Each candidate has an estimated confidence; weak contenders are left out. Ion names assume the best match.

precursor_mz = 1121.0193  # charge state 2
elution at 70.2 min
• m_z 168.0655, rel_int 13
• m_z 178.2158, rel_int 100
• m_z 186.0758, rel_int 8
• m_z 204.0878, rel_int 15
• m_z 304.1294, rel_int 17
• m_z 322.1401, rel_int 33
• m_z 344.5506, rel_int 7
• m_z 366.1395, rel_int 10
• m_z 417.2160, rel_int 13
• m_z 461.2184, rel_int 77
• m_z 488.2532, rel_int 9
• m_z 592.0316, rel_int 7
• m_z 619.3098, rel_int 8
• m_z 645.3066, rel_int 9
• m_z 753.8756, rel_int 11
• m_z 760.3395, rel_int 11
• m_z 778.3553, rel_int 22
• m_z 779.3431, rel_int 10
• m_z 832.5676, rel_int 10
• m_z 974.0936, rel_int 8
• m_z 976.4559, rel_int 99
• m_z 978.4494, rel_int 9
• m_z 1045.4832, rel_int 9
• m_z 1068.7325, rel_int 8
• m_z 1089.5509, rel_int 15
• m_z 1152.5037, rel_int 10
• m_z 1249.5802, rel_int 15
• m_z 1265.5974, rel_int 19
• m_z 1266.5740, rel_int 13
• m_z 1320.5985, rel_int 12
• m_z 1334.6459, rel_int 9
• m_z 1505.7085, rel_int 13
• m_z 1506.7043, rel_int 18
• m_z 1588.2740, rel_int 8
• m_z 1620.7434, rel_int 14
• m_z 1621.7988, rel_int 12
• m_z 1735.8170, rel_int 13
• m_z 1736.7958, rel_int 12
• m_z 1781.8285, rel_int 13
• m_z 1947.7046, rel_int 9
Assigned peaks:
461.22  y4
778.36  y7 +GPY
976.46  y9 +PT
1089.55  y10 +I
1249.58  y11 +C[Carbamidomethyl]
1320.60  y12 +A
1505.71  y14 +GK
1620.74  y15 +N[Deamidated]
322.14  b3 +GYT
1152.50  b11
1265.60  b12 +I
304.13  b3-H2O
417.22  b4-H2O
488.25  b5-H2O
1506.70  y14 isotope
Match: GYTLADN[Deamidated]GKAC[Carbamidomethyl]IPTGPYPC[Carbamidomethyl]GK [very likely]
Modified residues: deamidation on N7, carbamidomethylation on C11 and carbamidomethylation on C19
Calculated monoisotopic mass: 2240.0242 Da
Backbone bonds with an ion: 9 of 20
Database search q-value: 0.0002
Precursor neutral mass: 2240.024 Da

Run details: Organism(s): Macaca mulatta. Conditions of this sample: material: depleted plasma; health: cortical injury of primary motor cortex; time: 14 days after injury (before second infusion). The protease used was trypsin. Acquisition details: instrument Orbitrap Fusion Lumos, fragmentation HCD.